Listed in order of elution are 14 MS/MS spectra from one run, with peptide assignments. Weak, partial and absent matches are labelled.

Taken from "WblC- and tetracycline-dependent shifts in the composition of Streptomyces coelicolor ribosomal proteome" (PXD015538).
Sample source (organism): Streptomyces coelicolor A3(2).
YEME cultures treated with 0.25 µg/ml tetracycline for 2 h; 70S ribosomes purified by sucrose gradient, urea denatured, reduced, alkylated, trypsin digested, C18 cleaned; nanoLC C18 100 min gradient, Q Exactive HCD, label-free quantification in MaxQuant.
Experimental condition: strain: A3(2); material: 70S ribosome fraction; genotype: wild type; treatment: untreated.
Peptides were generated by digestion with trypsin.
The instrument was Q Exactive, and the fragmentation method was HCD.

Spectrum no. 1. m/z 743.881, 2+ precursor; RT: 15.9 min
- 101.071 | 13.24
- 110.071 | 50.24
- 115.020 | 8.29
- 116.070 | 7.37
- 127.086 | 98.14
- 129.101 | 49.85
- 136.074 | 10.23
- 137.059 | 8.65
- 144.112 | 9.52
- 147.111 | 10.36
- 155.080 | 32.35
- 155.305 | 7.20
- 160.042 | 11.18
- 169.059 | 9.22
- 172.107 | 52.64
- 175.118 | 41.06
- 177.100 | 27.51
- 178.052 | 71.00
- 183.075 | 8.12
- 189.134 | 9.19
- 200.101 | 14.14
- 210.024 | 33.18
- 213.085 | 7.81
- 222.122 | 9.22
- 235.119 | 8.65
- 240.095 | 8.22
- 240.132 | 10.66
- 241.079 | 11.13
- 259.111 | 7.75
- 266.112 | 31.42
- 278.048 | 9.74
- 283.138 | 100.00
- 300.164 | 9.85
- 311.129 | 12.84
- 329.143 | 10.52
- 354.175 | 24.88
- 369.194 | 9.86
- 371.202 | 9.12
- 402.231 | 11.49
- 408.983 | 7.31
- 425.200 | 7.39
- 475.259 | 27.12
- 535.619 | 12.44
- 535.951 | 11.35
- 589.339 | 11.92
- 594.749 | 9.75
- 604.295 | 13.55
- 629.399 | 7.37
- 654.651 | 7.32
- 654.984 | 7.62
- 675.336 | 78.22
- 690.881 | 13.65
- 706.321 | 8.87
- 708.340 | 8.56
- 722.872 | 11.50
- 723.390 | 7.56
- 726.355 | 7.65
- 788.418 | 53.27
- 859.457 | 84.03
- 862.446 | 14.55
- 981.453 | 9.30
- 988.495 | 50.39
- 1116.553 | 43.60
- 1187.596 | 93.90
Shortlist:
- [+43.0058]-KQAQEAIAEQATR | very likely, 85%
Peaks accounted for: 101.07 -> Imm-Q; 144.11 -> a1; 172.11 -> b1; 175.12 -> y1; 200.10 -> int(QA); 283.14 -> b2-NH3; 300.16 -> b2; 329.14 -> int(AQE); 354.18 -> b3-NH3; 371.20 -> b3; 475.26 -> y4; 604.30 -> y5; 675.34 -> y6; 788.42 -> y7; 859.46 -> y8; 988.50 -> y9; 1116.55 -> y10; 1187.60 -> y11

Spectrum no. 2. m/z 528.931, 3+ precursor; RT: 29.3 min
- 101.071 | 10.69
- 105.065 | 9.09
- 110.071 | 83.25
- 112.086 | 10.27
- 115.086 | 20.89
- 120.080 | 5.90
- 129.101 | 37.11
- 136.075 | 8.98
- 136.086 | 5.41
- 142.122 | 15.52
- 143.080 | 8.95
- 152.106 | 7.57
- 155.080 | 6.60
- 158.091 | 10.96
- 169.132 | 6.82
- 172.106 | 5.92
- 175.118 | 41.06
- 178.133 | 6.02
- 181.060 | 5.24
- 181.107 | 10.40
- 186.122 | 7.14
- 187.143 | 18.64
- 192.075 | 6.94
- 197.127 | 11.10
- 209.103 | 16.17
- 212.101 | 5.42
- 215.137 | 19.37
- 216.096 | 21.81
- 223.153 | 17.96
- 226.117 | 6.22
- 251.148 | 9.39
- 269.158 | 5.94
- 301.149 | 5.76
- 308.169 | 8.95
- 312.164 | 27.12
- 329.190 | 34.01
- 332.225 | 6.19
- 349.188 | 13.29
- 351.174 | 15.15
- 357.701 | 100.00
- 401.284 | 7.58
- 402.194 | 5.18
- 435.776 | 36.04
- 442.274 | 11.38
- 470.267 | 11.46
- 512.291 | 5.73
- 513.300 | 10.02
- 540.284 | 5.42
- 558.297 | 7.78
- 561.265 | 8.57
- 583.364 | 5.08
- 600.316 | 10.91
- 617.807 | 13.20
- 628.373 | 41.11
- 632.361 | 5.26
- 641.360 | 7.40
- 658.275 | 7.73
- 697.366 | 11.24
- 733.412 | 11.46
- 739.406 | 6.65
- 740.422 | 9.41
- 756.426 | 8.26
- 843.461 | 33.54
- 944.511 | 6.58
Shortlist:
- [+43.0058]-VAHIEYDPNRTAR | long shot, 35%
Peaks accounted for: 110.07 -> Imm-H; 112.09 -> Imm-R-NH3; 115.09 -> a1; 136.08 -> Imm-Y; 143.08 -> b1; 158.09 -> y1-NH3; 175.12 -> y1; 181.11 -> int(AH-CO); 186.12 -> a2; 209.10 -> int(AH); 212.10 -> int(PN); 223.15 -> int(HI-CO); 251.15 -> int(HI); 329.19 -> y3-H2O; 349.19 -> y6-NH3²⁺; 351.17 -> b3; 357.70 -> y6²⁺; 540.28 -> int(PNRTA); 561.27 -> y9²⁺; 600.32 -> y5-NH3; 617.81 -> y10²⁺; 697.37 -> y6-NH3

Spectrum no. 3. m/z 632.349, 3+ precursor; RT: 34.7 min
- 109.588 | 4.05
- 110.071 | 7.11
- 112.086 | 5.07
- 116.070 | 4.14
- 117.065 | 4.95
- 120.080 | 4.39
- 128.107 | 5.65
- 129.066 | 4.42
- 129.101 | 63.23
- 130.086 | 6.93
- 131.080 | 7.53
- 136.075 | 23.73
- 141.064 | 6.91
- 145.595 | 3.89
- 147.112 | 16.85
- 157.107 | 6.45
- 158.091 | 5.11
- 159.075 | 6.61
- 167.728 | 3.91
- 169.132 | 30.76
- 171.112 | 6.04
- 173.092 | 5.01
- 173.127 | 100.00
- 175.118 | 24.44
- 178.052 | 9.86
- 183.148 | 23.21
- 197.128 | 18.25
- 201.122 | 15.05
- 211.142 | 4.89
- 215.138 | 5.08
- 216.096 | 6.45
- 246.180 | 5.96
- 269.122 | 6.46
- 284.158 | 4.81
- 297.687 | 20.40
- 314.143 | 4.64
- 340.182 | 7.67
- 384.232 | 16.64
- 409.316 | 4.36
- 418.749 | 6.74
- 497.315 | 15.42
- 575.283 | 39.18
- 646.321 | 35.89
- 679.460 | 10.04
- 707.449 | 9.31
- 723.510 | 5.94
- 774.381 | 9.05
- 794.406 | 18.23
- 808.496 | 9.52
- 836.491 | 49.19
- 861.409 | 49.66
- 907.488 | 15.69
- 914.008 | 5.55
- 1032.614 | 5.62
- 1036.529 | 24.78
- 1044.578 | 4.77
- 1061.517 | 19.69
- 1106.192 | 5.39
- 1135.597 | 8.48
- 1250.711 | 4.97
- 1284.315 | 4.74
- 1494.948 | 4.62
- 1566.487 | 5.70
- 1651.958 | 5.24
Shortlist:
- VQRLPIEPVSQASANQR with an M+2 precursor | near certain, 99%
Peaks accounted for: 112.09 -> Imm-R-NH3; 157.11 -> y1-H2O; 158.09 -> y1-NH3; 175.12 -> y1; 284.16 -> int(PVS); 297.69 -> b5²⁺; 314.14 -> int(ANQ); 340.18 -> int(PIE); 384.23 -> b3; 418.75 -> b7²⁺; 497.32 -> b4; 575.28 -> y5; 646.32 -> y6; 679.46 -> a6; 707.45 -> b6; 774.38 -> y7; 808.50 -> a7; 836.49 -> b7; 861.41 -> y8; 1032.61 -> b9

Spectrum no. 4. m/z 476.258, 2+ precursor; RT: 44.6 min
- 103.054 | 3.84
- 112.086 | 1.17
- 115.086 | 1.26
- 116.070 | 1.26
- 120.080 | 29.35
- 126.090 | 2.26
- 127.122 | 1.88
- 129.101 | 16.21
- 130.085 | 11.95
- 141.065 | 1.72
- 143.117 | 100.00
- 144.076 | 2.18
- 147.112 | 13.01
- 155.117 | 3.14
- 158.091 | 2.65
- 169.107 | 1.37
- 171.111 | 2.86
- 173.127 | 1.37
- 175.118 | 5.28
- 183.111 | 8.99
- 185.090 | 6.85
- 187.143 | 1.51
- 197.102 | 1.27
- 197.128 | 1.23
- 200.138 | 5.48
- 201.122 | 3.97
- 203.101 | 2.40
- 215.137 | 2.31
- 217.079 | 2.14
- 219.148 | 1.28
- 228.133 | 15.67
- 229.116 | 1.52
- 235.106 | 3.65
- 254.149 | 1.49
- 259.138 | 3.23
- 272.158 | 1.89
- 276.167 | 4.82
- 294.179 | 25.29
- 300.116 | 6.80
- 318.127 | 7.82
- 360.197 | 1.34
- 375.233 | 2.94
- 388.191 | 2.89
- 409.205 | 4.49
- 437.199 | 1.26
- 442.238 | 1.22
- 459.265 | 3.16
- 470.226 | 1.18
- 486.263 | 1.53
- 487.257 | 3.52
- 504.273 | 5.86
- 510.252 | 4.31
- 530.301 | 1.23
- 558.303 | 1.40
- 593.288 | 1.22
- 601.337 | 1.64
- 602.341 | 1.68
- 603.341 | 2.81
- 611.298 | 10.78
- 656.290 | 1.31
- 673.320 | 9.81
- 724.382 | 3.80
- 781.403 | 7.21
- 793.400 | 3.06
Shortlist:
- [+57.0215]-LGITTDFK | very likely, 90%
Peaks accounted for: 120.08 -> Imm-F; 129.10 -> y1-H2O; 130.09 -> y1-NH3; 143.12 -> a1; 147.11 -> y1; 171.11 -> b1; 185.09 -> int(TT-H2O); 187.14 -> int(IT-CO); 197.13 -> int(IT-H2O); 200.14 -> a2; 203.10 -> int(TT); 215.14 -> int(IT); 217.08 -> int(TD); 228.13 -> b2; 254.15 -> int(GIT-H2O); 272.16 -> int(GIT); 276.17 -> y2-H2O; 294.18 -> y2; 300.12 -> int(TTD-H2O); 318.13 -> int(TTD); 409.21 -> y3; 510.25 -> y4; 593.29 -> y5-H2O; 611.30 -> y5; 724.38 -> y6; 781.40 -> y7

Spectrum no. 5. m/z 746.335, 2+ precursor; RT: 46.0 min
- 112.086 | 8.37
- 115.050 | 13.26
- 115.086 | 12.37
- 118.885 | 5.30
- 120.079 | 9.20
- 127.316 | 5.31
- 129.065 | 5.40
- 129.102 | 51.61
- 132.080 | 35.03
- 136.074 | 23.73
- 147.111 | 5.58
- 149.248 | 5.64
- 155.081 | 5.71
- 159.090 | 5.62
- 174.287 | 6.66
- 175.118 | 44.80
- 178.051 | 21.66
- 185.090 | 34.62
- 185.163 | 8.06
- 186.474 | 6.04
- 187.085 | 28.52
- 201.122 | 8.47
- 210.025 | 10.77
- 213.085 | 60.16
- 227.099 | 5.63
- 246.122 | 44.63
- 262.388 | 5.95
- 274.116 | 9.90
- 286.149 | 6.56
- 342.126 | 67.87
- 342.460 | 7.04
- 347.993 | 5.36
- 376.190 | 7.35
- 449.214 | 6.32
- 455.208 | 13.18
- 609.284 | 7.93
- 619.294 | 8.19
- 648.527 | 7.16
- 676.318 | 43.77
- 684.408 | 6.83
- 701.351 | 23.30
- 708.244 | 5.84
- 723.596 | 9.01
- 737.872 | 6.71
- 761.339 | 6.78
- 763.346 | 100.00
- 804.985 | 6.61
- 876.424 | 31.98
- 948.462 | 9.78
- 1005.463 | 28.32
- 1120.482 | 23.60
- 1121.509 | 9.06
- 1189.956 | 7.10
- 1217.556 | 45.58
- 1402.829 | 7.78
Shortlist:
- SWPDELSGGMQQR with an M+1 precursor | near certain, 99%
Peaks accounted for: 112.09 -> Imm-R-NH3; 159.09 -> Imm-W; 175.12 -> y1; 246.12 -> a2; 274.12 -> b2; 286.15 -> y2-NH3; 342.13 -> int(PDE); 455.21 -> int(PDEL); 609.28 -> y11²⁺; 619.29 -> y5; 676.32 -> y6; 763.35 -> y7; 876.42 -> y8; 1005.46 -> y9; 1120.48 -> y10; 1217.56 -> y11

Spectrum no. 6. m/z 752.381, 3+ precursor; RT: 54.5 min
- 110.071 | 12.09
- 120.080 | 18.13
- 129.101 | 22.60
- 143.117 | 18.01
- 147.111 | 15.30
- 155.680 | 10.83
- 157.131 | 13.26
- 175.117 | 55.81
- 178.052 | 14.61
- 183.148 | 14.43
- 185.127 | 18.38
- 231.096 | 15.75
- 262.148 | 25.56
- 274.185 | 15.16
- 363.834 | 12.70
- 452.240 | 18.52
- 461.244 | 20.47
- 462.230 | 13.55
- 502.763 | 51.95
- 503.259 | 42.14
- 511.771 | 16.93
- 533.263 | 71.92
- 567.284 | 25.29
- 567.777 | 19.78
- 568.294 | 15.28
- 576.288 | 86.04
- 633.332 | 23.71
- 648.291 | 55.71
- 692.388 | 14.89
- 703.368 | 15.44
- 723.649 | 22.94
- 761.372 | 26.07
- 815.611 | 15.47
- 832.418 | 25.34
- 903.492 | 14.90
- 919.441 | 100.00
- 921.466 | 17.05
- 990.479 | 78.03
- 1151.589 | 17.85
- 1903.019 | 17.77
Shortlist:
- IAVRHDGTATEIASAIDAAESR with an M+1 precursor | near certain, 99%
Peaks accounted for: 110.07 -> Imm-H; 157.13 -> a2; 175.12 -> y1; 185.13 -> b2; 231.10 -> int(TE); 262.15 -> y2; 452.24 -> b9-H2O²⁺; 461.24 -> b9²⁺; 462.23 -> y4; 502.76 -> b10-H2O²⁺; 503.26 -> b10-NH3²⁺; 511.77 -> b10²⁺; 533.26 -> y5; 567.28 -> b11-H2O²⁺; 567.78 -> b11-NH3²⁺; 576.29 -> b11²⁺; 648.29 -> y6; 692.39 -> b6; 761.37 -> y7; 832.42 -> y8; 919.44 -> y9; 990.48 -> y10

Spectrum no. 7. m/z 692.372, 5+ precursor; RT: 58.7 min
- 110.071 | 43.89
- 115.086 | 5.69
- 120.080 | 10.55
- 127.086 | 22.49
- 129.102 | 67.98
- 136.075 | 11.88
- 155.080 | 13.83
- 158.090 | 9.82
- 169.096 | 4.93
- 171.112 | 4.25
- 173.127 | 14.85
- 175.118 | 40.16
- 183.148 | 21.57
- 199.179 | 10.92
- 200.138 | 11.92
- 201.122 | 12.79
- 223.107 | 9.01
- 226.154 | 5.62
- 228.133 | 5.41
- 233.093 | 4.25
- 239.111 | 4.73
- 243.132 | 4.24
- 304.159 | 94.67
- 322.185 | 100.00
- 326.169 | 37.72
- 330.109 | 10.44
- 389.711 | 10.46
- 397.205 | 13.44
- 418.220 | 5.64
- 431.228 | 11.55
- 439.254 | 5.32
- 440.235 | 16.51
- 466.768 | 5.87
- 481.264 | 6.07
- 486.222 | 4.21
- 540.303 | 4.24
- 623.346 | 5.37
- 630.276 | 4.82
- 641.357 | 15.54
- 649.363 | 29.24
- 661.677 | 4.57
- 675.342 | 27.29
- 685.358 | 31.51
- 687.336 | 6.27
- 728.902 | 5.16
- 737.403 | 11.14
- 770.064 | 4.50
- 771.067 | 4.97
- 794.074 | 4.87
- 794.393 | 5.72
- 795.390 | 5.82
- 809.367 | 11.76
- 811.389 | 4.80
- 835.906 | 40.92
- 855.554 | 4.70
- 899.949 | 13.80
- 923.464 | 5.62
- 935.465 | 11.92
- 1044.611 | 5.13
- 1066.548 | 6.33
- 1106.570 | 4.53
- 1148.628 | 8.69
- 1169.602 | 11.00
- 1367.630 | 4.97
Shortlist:
- GPKGSLTHTVVAPIDIAKGEDGVLNVTRPNDER with an M+2 precursor | very likely, 90%
Peaks accounted for: 110.07 -> Imm-H; 127.09 -> a2; 155.08 -> b2; 158.09 -> y1-NH3; 169.10 -> int(AP); 171.11 -> int(VA); 173.13 -> int(SL-CO); 175.12 -> y1; 200.14 -> int(AK); 201.12 -> int(SL); 226.15 -> int(PK); 228.13 -> int(LN); 239.11 -> int(TH); 304.16 -> y2; 322.19 -> b4-H2O; 326.17 -> int(PID); 389.71 -> b8²⁺; 397.21 -> int(APID); 431.23 -> b9-H2O²⁺; 439.25 -> int(PIDI); 440.24 -> b9²⁺; 623.35 -> b13²⁺; 630.28 -> y5; 641.36 -> b7; 661.68 -> y18³⁺; 685.36 -> y12²⁺; 737.40 -> b15²⁺; 770.06 -> y21³⁺; 835.91 -> y15²⁺; 899.95 -> y16²⁺; 935.47 -> y17²⁺; 1148.63 -> b12

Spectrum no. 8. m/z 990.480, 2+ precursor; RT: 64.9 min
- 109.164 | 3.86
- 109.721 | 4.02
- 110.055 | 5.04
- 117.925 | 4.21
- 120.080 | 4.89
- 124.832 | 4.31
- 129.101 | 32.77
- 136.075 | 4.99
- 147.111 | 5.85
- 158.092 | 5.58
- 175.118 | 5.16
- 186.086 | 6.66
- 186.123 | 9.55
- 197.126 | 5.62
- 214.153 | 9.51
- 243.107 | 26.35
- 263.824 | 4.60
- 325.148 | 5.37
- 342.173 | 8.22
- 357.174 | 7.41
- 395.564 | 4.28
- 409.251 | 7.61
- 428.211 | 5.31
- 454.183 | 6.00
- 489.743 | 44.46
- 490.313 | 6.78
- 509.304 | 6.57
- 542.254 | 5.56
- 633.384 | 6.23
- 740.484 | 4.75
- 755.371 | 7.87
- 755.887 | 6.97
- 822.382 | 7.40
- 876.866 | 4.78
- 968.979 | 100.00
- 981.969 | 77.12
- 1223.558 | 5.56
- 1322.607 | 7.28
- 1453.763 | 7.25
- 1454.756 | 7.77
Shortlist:
- [+43.0058]-AAGVEAVVFDRGGNQYAGR | long shot, 35%
Peaks accounted for: 120.08 -> Imm-F; 136.08 -> Imm-Y; 158.09 -> a2; 175.12 -> y1; 186.09 -> b2; 243.11 -> b3; 342.17 -> b4; 357.17 -> int(AGVE); 489.74 -> y9²⁺; 542.25 -> b6; 755.37 -> y14²⁺; 822.38 -> y8; 981.97 -> prec-NH3²⁺; 1223.56 -> y11-NH3; 1322.61 -> y12-NH3

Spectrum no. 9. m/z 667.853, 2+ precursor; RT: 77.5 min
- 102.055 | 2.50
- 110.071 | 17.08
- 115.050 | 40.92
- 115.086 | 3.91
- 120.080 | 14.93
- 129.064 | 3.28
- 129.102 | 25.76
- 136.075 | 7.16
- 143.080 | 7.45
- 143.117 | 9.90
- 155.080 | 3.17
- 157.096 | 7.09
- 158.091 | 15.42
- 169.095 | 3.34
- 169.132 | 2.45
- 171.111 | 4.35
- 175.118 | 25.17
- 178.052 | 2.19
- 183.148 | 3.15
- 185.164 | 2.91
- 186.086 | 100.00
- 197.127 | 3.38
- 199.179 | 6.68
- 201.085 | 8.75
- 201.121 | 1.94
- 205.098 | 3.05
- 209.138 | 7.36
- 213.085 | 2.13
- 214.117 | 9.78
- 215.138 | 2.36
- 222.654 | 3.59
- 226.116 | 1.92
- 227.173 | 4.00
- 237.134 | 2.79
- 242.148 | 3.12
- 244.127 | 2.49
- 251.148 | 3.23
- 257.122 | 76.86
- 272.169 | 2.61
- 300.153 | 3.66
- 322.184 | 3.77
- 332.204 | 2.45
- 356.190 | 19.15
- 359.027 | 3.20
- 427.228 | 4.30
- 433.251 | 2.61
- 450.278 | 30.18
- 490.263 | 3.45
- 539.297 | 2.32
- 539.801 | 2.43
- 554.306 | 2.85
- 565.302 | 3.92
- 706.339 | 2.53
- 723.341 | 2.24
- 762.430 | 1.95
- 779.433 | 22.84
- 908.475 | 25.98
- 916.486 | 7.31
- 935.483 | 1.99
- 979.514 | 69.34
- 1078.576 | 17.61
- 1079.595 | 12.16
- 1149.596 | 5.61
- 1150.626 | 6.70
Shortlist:
- [+43.0058]-AAAVAELTDKFR | very likely, 90%
Peaks accounted for: 102.06 -> Imm-E; 115.05 -> b1; 115.09 -> int(AA-CO); 120.08 -> Imm-F; 143.08 -> int(AA); 143.12 -> int(AV-CO); 158.09 -> a2; 171.11 -> int(AV); 175.12 -> y1; 186.09 -> b2; 197.13 -> int(LT-H2O); 201.09 -> int(AE); 215.14 -> int(LT); 242.15 -> int(AAV); 244.13 -> int(DK); 257.12 -> b3; 300.15 -> int(VAE); 322.18 -> y2; 356.19 -> b4; 427.23 -> b5; 433.25 -> y3-NH3; 450.28 -> y3; 490.26 -> y8²⁺; 539.80 -> y9²⁺; 565.30 -> y4; 779.43 -> y6; 908.48 -> y7; 979.51 -> y8; 1078.58 -> y9

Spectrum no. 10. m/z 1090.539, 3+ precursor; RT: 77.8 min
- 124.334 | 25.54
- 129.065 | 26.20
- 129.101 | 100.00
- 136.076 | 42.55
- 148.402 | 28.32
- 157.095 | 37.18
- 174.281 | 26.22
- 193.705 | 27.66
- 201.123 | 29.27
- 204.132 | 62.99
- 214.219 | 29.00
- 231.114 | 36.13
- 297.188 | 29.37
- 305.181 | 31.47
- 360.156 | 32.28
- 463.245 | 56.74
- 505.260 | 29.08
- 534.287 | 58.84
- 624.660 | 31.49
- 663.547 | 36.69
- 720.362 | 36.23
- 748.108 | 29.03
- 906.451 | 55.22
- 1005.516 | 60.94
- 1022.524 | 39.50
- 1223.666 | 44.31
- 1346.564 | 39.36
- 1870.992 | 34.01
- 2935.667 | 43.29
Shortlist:
- MVELLKQNQYQPMSTEDQVVSVWAGTTGK with an M+2 precursor | very likely, 85%
Peaks accounted for: 129.07 -> int(AG); 129.10 -> y1-H2O; 136.08 -> Imm-Y; 204.13 -> y2; 231.11 -> b2; 305.18 -> y3; 360.16 -> b3; 463.25 -> y5; 534.29 -> y6; 720.36 -> y7; 906.45 -> y9; 1005.52 -> y10

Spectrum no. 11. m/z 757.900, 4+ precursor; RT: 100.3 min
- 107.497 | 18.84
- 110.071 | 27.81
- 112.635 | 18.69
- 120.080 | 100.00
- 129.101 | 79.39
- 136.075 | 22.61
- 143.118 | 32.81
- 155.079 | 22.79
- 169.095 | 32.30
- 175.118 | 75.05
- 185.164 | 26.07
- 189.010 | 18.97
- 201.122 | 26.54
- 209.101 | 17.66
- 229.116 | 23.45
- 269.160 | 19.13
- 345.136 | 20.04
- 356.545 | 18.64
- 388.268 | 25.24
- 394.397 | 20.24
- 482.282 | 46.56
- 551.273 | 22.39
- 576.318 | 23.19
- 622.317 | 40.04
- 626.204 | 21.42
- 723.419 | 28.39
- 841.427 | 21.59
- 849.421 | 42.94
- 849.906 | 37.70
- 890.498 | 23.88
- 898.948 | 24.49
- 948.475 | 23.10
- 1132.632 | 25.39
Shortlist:
- LGIPGPAALDLNVVC[+57.0215]AGFTHALATADHAVR with an M+1 precursor | toss-up, 60%
Peaks accounted for: 110.07 -> Imm-H; 120.08 -> Imm-F; 143.12 -> a2; 175.12 -> y1; 482.28 -> y4; 849.42 -> y16²⁺; 898.95 -> y17²⁺; 948.48 -> y18²⁺; 1132.63 -> b12

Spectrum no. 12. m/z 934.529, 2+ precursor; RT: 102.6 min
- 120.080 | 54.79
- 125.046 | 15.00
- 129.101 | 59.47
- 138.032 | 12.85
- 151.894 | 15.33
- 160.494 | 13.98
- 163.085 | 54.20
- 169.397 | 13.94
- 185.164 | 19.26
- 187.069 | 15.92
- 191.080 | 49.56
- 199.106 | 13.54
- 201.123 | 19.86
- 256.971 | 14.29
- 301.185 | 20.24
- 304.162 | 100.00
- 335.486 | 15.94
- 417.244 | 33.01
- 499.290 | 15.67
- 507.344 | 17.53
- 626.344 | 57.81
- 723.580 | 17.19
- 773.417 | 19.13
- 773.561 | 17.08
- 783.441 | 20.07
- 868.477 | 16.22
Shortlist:
- [+43.0058]-FILVDAADKILPEVGPK | toss-up, 40%
Peaks accounted for: 120.08 -> Imm-F; 129.10 -> y1-H2O; 163.09 -> a1; 187.07 -> int(DA); 191.08 -> b1; 301.19 -> y3; 304.16 -> b2; 417.24 -> b3; 626.34 -> y6; 773.42 -> b7

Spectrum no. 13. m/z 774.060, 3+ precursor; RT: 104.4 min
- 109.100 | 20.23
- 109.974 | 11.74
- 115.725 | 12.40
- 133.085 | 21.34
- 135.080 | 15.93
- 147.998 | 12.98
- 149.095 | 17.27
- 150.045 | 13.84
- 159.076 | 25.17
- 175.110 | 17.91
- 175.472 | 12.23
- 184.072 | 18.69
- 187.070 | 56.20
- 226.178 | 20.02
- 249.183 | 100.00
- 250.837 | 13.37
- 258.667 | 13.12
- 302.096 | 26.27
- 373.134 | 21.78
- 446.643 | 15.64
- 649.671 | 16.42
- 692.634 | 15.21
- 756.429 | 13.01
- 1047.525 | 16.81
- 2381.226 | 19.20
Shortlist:
- DADAVLAAFAEVVGDIVSKGDEK with an M+1 precursor | toss-up, 60%
Peaks accounted for: 159.08 -> a2; 187.07 -> b2; 302.10 -> b3; 373.13 -> b4; 1047.53 -> y10

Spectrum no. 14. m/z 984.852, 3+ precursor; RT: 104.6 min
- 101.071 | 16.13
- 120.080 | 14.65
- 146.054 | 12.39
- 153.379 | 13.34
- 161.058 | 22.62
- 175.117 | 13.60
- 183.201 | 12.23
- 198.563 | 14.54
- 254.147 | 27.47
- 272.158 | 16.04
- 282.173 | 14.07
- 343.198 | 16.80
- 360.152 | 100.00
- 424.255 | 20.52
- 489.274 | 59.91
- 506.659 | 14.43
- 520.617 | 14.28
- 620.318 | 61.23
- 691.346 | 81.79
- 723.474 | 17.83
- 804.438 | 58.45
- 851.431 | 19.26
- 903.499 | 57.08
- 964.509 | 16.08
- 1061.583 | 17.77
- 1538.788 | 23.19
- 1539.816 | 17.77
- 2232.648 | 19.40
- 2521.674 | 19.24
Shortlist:
- VATVAPLVGEAYELPFDYLVIAMGAVSR with an M+1 precursor | very likely, 90%
Peaks accounted for: 120.08 -> Imm-F; 175.12 -> y1; 254.15 -> b3-H2O; 272.16 -> b3; 360.15 -> int(PFD); 424.26 -> b5-H2O; 489.27 -> y5; 620.32 -> y6; 691.35 -> y7; 804.44 -> y8; 903.50 -> y9; 1538.79 -> y14